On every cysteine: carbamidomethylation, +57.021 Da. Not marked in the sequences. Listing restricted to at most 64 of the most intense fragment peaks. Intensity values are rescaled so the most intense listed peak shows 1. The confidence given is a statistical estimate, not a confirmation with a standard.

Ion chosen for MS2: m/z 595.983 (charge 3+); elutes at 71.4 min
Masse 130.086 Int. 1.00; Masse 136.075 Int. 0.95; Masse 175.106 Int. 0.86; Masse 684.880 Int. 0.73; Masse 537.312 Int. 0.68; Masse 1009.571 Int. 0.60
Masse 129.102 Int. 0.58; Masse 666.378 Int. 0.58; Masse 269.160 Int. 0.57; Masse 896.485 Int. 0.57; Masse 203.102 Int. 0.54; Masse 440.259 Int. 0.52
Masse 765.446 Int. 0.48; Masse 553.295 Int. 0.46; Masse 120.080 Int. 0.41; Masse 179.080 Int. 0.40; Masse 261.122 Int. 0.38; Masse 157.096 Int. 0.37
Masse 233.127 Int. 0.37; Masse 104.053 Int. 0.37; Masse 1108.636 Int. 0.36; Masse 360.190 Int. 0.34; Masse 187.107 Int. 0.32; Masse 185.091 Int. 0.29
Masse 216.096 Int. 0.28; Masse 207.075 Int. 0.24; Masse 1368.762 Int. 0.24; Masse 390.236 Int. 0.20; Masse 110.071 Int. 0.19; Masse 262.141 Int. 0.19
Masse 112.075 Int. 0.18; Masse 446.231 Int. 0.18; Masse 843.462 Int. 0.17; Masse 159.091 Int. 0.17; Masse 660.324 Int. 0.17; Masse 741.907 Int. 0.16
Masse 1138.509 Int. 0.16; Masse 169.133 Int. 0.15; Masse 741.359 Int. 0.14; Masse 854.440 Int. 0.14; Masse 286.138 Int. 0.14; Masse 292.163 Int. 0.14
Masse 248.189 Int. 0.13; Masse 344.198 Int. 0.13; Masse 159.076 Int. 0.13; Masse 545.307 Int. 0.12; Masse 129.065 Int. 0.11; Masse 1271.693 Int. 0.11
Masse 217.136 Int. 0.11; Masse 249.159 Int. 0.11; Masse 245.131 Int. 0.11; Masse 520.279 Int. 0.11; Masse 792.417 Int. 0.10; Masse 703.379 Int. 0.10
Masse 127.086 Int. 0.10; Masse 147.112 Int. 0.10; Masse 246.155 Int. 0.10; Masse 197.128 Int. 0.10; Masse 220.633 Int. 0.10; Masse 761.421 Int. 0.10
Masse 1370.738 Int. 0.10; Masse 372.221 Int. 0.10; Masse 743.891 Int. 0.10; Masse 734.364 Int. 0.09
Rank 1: TTTNPYVLMVLYKDK
ID confidence: almost certain
Mods: none; Calculated mass: 1784.9383 Da; Share of listed intensity explained: 65%; Bonds covered: 13 of 14; Protein: Lymphocyte cytosolic protein 2 (LCP2, Q13094); Taxon: Homo sapiens; Observed mass: 1784.927 Da
Interpreted peaks: 147.11 [y1]; 262.14 [y2]; 390.24 [y3]; 553.30 [y4]; 666.38 [y5]; 765.45 [y6]; 896.49 [y7]; 1009.57 [y8]; 1108.64 [y9]; 1271.69 [y10]; 1368.76 [y11]; 684.88 [y11²⁺]; 741.91 [y12²⁺]; 792.42 [y13²⁺]; 203.10 [b2]; 129.10 [y1-H2O]; 130.09 [y1-NH3]; 372.22 [y3-H2O]; 187.11 [y3-NH3²⁺]; 185.09 [b2-H2O]; 286.14 [b3-H2O]; 175.11 [a2]; 216.10 [int. TN]; 217.14 [int. LM-CO]; 233.13 [int. PY-CO]; 245.13 [int. LM]; 261.12 [int. PY]; 292.16 [int. YK]; 344.20 [int. VLM]; 360.19 [int. PYV]; 703.38 [int. PYVLMV]; 104.05 [imm(M)]; 136.08 [imm(Y)]

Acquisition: The sample derives from Homo sapiens. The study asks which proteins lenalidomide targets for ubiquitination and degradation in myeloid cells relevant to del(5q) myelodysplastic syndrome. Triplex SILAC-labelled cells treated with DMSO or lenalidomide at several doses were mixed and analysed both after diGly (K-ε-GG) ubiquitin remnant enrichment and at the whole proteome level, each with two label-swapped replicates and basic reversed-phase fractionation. Sample details: extract: whole proteome; method: triplex SILAC (light/medium/heavy), basic reversed-phase fractionation, Q Exactive; silac mix: light lenalidomide 1 uM, medium lenalidomide 10 uM, heavy DMSO; fraction: 22. Protease for the digest: trypsin. The peptide ions were fragmented by HCD.